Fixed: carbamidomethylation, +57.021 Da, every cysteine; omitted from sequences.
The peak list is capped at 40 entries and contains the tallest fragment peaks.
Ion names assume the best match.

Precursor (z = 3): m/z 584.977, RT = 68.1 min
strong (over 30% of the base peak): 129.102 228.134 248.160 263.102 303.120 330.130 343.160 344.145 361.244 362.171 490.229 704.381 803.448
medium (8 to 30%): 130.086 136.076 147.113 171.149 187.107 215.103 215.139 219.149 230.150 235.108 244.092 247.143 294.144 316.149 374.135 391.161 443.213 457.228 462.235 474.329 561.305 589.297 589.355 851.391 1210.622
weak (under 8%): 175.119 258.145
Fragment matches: 147.113 y1+, 248.160 y2+, 361.244 y3+, 474.329 y4+, 589.355 y5+, 704.381 y6+, 803.448 y7+, 228.134 b2+, 343.160 b3+, 490.229 b4+, 589.297 b5+, 851.391 b7+, 129.102 y1-H2O+, 130.086 y1-NH3+, 230.150 y2-H2O+, 462.235 a4+, 561.305 a5+, 187.107 int(DV-CO), 215.103 int(DV), 215.139 int(LT), 219.149 int(FV-CO), 235.108 int(DF-CO), 244.092 int(QD), 247.143 int(FV), 263.102 int(DF), 330.130 int(VDD), 344.145 int(DDL), 362.171 int(DFV), 391.161 int(QDF), 443.213 int(VDDL), 457.228 int(DDLL)
Proposed peptide: VQDFVFDVVDDLLTK
ID confidence: near certain, 99%
Modified residues: none
Chemical formula: C81H125N17O26
Cleavages seen: 12 of 14
Precursor neutral mass: 1751.909 Da
Order not shown by the fragments: V1-Q2, F6-D7

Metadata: The digesting enzyme was trypsin. For these measurements the instrument was Q Exactive and fragmentation was done by HCD.